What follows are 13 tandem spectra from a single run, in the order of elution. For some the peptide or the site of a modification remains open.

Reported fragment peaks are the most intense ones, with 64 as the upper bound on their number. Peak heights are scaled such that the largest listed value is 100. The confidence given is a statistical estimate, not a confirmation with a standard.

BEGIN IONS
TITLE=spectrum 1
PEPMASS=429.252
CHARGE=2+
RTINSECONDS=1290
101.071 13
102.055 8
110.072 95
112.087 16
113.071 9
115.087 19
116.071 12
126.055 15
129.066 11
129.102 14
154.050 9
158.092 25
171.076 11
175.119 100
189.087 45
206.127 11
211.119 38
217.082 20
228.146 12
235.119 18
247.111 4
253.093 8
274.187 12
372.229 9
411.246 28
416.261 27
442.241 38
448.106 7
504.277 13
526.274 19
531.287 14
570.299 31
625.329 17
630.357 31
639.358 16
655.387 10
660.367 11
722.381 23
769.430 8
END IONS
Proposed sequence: ARVDQIR
Confidence in the match: secure, 99%
Interpreted peaks: 101.071 -> Imm-Q, 112.087 -> Imm-R-NH3, 158.092 -> y1-NH3, 175.119 -> y1, 211.119 -> b2-NH3, 228.146 -> b2, 416.261 -> y3, 442.241 -> b4, 531.287 -> y4, 570.299 -> b5, 630.357 -> y5, 769.430 -> y6-NH3

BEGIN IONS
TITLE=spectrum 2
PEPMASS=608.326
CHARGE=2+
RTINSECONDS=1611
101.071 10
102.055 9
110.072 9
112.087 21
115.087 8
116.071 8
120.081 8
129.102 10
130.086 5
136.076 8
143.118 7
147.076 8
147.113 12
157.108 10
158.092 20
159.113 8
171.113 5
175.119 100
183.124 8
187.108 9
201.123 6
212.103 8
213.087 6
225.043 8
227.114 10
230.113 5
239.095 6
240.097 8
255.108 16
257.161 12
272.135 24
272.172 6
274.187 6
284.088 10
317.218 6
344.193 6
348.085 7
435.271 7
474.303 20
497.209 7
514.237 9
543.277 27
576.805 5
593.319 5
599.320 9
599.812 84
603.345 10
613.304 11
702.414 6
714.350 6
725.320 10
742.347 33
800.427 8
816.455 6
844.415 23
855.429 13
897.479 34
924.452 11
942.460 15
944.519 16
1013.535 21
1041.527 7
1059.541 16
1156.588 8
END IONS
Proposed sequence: DRQVNVESLR
Confidence in the match: outside chance, 25%
Lower-ranked matches: DRQVNEVSLR (outside chance, 20%); DRQNVVESLR (outside chance, 15%)
Interpreted peaks (top candidate): 101.071 -> Imm-Q, 102.055 -> Imm-E, 112.087 -> Imm-R-NH3, 157.108 -> y1-H2O, 158.092 -> y1-NH3, 175.119 -> y1, 255.108 -> b2-NH3, 272.135 -> b2, 599.320 -> p-H2O²⁺, 599.812 -> p-NH3²⁺, 603.345 -> y5, 613.304 -> b5, 816.455 -> y7, 944.519 -> y8, 1013.535 -> a9, 1041.527 -> b9

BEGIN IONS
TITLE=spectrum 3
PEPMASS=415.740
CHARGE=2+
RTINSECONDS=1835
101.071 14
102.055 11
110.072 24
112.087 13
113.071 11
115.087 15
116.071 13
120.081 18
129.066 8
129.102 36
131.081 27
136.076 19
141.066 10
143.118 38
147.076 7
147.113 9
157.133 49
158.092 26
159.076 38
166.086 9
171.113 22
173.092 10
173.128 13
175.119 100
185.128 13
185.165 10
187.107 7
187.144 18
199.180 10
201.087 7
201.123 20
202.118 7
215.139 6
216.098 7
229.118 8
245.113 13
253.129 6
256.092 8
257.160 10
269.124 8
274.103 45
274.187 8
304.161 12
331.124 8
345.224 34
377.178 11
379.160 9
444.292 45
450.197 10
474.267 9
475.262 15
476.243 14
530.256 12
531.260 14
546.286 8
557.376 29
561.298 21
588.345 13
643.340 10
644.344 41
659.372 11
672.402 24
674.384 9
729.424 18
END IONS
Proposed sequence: TGDLVAVR
Confidence in the match: secure, 99%
Interpreted peaks: 112.087 -> Imm-R-NH3, 131.081 -> a2, 141.066 -> b2-H2O, 158.092 -> y1-NH3, 159.076 -> b2, 175.119 -> y1, 256.092 -> b3-H2O, 257.160 -> y2-NH3, 274.103 -> b3, 274.187 -> y2, 345.224 -> y3, 444.292 -> y4, 557.376 -> y5, 672.402 -> y6, 729.424 -> y7

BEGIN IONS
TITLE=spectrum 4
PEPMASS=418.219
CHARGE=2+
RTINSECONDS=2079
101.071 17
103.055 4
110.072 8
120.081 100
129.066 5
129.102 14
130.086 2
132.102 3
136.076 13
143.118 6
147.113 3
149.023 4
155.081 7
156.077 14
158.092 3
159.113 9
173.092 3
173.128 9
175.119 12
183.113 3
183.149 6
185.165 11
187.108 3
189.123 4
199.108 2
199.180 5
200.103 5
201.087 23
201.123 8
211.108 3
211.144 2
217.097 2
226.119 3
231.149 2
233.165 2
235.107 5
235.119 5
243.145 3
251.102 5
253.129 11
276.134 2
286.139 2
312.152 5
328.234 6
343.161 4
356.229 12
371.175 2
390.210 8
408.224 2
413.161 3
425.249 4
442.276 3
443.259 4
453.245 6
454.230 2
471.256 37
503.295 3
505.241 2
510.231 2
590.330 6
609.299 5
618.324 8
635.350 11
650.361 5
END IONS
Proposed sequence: none found

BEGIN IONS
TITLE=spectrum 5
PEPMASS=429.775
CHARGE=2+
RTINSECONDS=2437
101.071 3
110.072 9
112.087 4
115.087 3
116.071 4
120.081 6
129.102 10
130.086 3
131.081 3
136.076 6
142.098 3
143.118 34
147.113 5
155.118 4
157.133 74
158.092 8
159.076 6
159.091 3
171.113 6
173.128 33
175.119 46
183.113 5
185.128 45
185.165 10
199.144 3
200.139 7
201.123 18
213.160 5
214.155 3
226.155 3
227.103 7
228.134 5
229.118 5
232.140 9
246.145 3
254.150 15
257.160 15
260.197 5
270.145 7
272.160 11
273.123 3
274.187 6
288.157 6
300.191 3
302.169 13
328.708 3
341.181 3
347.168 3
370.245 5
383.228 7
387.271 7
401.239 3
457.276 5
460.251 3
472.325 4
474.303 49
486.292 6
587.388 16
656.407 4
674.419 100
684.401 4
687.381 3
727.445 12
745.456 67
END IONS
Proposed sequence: IASISLVR
Confidence in the match: secure, 99%
Interpreted peaks: 112.087 -> Imm-R-NH3, 131.081 -> int AS-CO, 157.133 -> a2, 158.092 -> y1-NH3, 159.076 -> int AS, 173.128 -> int SI-CO, 175.119 -> y1, 183.113 -> int SI-H2O, 185.128 -> b2, 185.165 -> int LV-CO, 201.123 -> int SI, 213.160 -> int LV, 254.150 -> b3-H2O, 257.160 -> y2-NH3, 270.145 -> int SIS-H2O, 272.160 -> b3, 274.187 -> y2, 288.157 -> int SIS, 300.191 -> int SLV, 328.708 -> y6-H2O²⁺, 370.245 -> y3-NH3, 387.271 -> y3, 401.239 -> int SISL, 457.276 -> y4-NH3, 474.303 -> y4, 587.388 -> y5, 656.407 -> y6-H2O, 674.419 -> y6, 727.445 -> y7-H2O, 745.456 -> y7

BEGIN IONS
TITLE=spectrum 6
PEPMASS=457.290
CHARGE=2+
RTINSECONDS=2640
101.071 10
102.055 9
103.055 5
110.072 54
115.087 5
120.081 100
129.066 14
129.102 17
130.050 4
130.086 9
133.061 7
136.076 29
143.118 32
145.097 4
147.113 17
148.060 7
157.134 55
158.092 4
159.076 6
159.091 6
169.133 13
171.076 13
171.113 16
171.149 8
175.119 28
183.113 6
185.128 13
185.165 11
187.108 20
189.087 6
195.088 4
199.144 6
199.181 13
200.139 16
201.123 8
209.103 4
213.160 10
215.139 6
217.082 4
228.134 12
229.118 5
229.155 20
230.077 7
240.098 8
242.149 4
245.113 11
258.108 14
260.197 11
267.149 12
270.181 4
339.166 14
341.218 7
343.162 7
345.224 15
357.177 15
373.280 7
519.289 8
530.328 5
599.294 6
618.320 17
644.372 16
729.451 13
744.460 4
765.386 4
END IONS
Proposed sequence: ALEQVLLK
Confidence in the match: probable, 90%
Interpreted peaks: 101.071 -> Imm-Q, 102.055 -> Imm-E, 129.102 -> y1-H2O, 130.086 -> y1-NH3, 147.113 -> y1, 157.134 -> a2, 185.128 -> b2, 260.197 -> y2, 373.280 -> y3, 729.451 -> y6

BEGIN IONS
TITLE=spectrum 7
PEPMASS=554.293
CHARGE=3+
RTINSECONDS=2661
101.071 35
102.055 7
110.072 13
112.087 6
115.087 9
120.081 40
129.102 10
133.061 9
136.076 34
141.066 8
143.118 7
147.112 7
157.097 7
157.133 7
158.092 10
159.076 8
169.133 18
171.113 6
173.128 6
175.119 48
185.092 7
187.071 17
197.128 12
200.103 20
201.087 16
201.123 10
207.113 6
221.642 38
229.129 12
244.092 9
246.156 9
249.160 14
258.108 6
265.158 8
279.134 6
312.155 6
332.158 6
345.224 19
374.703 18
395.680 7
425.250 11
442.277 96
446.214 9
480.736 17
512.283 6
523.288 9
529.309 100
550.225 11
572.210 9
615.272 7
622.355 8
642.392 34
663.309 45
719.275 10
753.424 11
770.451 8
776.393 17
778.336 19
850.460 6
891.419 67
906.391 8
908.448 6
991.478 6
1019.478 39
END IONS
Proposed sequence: IYRDDLDQLSPVAR
Confidence in the match: secure, 99%
Interpreted peaks: 101.071 -> Imm-Q, 112.087 -> Imm-R-NH3, 136.076 -> Imm-Y, 143.118 -> int VA-CO, 157.097 -> int SP-CO, 158.092 -> y1-NH3, 169.133 -> int PV-CO, 171.113 -> int VA, 173.128 -> int LS-CO, 175.119 -> y1, 185.092 -> int SP, 197.128 -> int PV, 201.123 -> int LS, 221.642 -> y4²⁺, 229.129 -> y2-NH3, 244.092 -> int DQ, 246.156 -> y2, 249.160 -> a2, 265.158 -> y5²⁺, 332.158 -> b5²⁺, 345.224 -> y3, 425.250 -> y4-NH3, 442.277 -> y4, 446.214 -> b7²⁺, 512.283 -> y5-NH3, 529.309 -> y5, 550.225 -> int YRDD, 642.392 -> y6, 663.309 -> b5, 753.424 -> y7-NH3, 770.451 -> y7, 776.393 -> b6, 891.419 -> b7, 991.478 -> a8, 1019.478 -> b8

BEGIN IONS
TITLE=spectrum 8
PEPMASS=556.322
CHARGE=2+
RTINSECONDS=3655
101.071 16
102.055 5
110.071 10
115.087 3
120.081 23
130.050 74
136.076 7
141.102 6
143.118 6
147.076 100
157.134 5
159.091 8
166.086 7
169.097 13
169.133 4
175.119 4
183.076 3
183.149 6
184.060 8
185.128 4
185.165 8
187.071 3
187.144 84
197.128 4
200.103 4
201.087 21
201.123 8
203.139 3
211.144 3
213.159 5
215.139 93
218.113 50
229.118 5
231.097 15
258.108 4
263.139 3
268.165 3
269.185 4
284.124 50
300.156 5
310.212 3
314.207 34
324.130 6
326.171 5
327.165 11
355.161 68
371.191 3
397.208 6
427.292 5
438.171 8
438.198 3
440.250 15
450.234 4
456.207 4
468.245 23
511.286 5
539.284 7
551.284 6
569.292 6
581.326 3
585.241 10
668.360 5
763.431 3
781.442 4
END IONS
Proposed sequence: no confident match

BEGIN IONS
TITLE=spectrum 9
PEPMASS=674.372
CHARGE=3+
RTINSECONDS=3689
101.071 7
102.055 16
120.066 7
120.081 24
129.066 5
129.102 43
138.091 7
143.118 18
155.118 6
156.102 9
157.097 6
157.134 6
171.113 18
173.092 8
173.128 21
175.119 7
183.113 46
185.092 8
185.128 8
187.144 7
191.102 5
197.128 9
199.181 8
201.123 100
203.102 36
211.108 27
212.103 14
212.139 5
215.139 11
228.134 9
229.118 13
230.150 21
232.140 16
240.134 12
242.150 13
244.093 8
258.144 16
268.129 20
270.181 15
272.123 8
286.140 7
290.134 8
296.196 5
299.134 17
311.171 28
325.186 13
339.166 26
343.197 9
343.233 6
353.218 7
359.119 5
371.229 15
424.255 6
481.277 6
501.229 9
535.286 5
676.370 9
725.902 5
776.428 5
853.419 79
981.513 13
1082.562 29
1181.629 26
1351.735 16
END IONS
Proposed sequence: EVGALTVGIVTKPFTFEGR
Confidence in the match: secure, 99%
Interpreted peaks: 101.071 -> int GA-CO, 102.055 -> a1, 120.081 -> Imm-F, 129.066 -> int GA, 129.102 -> int VG-CO, 143.118 -> int GI-CO, 157.097 -> int VG, 157.134 -> int AL-CO, 171.113 -> int GI, 175.119 -> y1, 185.128 -> int AL, 187.144 -> int LT-CO, 197.128 -> int LT-H2O, 201.123 -> a2, 211.108 -> b2-H2O, 212.139 -> int TK-H2O, 215.139 -> int LT, 228.134 -> int VGA, 229.118 -> b2, 230.150 -> int TK, 232.140 -> y2, 242.150 -> int GAL, 258.144 -> a3, 268.129 -> b3-H2O, 270.181 -> int VGI, 286.140 -> b3, 339.166 -> b4-H2O, 343.197 -> int GALT, 371.229 -> int LTVG, 676.370 -> y12²⁺, 725.902 -> y13²⁺, 776.428 -> y14²⁺, 853.419 -> y7, 981.513 -> y8, 1082.562 -> y9, 1181.629 -> y10, 1351.735 -> y12

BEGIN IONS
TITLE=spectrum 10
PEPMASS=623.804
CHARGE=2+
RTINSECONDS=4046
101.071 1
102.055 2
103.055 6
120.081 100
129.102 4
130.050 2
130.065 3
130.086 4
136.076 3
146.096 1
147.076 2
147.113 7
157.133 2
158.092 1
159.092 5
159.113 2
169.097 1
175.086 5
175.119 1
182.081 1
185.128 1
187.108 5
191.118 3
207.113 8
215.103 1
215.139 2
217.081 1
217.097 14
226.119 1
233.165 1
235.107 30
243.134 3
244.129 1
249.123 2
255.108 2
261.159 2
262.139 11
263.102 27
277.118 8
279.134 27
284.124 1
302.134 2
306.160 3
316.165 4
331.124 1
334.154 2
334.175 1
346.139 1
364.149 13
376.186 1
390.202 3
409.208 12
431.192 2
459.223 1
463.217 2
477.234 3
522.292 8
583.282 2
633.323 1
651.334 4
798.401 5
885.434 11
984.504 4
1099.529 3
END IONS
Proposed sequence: FDVSFELFDK
Confidence in the match: secure, 99%
Interpreted peaks: 102.055 -> Imm-E, 120.081 -> Imm-F, 129.102 -> y1-H2O, 130.086 -> y1-NH3, 147.113 -> y1, 159.113 -> int VS-CO, 169.097 -> int VS-H2O, 187.108 -> int VS, 215.103 -> int DV, 215.139 -> int EL-CO, 233.165 -> int LF-CO, 235.107 -> a2, 243.134 -> int EL, 244.129 -> y2-H2O, 249.123 -> int FE-CO, 261.159 -> int LF, 262.139 -> y2, 263.102 -> b2, 277.118 -> int FE, 284.124 -> int DVS-H2O, 302.134 -> int DVS, 334.175 -> a3, 346.139 -> int SFE-H2O, 364.149 -> int SFE, 376.186 -> int LFD, 390.202 -> int FEL, 409.208 -> y3, 431.192 -> b4-H2O, 463.217 -> int VSFE, 477.234 -> int SFEL, 522.292 -> y4, 633.323 -> y5-H2O, 651.334 -> y5, 798.401 -> y6, 885.434 -> y7, 984.504 -> y8, 1099.529 -> y9

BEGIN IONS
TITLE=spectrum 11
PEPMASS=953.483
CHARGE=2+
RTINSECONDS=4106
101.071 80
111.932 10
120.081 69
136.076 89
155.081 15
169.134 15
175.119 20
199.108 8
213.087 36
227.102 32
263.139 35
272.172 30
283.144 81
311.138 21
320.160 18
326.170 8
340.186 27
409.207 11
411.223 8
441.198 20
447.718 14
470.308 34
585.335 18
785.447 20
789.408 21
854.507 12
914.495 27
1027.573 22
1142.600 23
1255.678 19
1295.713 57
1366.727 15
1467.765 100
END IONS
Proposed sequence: FYQPDIDIESLDVVPR
Confidence in the match: secure, 99%
Interpreted peaks: 101.071 -> Imm-Q, 120.081 -> Imm-F, 136.076 -> Imm-Y, 175.119 -> y1, 213.087 -> int PD, 272.172 -> y2, 283.144 -> a2, 311.138 -> b2, 326.170 -> int PDI, 411.223 -> int DVVP, 441.198 -> int PDID, 470.308 -> y4, 585.335 -> y5, 785.447 -> y7, 789.408 -> y14-H2O²⁺, 914.495 -> y8, 1027.573 -> y9, 1142.600 -> y10, 1255.678 -> y11, 1467.765 -> y13

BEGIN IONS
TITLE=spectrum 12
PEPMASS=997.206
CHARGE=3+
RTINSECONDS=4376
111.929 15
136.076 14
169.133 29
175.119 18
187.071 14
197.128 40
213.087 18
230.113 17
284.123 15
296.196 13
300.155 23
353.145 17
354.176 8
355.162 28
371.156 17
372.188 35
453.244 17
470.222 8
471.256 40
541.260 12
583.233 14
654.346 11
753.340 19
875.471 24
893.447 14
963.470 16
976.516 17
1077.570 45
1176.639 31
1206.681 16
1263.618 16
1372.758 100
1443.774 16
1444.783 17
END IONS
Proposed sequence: QTAAVPLPDPGSEVAIAPVVTTTQTWALR
Confidence in the match: probable, 90%
Interpreted peaks: 169.133 -> int VP-CO, 175.119 -> y1, 197.128 -> int VP, 213.087 -> b2-NH3, 230.113 -> b2, 284.123 -> b3-NH3, 296.196 -> int PVV, 300.155 -> int EVA, 354.176 -> b4-H2O, 355.162 -> b4-NH3, 371.156 -> int PGSE, 372.188 -> b4, 453.244 -> b5-H2O, 470.222 -> int PGSEV, 471.256 -> b5, 541.260 -> int PGSEVA, 583.233 -> int PDPGSE, 875.471 -> y7, 976.516 -> y8, 1077.570 -> y9, 1176.639 -> y10, 1263.618 -> b13, 1372.758 -> y12

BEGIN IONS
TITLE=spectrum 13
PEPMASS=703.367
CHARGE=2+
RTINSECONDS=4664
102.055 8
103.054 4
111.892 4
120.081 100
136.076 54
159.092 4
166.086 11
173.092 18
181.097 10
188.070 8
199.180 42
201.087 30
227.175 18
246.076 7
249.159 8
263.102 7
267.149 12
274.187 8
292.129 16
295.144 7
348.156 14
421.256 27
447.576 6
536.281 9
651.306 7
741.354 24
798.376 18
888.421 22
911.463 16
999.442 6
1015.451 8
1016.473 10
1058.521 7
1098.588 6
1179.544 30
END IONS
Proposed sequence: not identified

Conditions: Species: Synechococcus elongatus PCC 7942 = FACHB-805. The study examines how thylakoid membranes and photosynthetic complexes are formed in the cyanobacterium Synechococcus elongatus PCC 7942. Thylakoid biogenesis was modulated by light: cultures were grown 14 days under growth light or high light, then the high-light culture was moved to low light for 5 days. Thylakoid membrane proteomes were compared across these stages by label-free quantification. Isolated thylakoid membranes digested in-solution with trypsin (Rapigest, ammonium bicarbonate), C18 StageTip desalting; nanoLC-MS/MS on a Q Exactive in data-dependent top-10 mode; label-free quantification in Progenesis QI. Sample conditions: strain: PCC 7942; material: isolated thylakoid membranes; genotype: wild type; medium: BG11; treatment: growth light (40 µmol photons m-2 s-1); time: 14 days. The protease here was trypsin. Spectra were acquired on Q Exactive.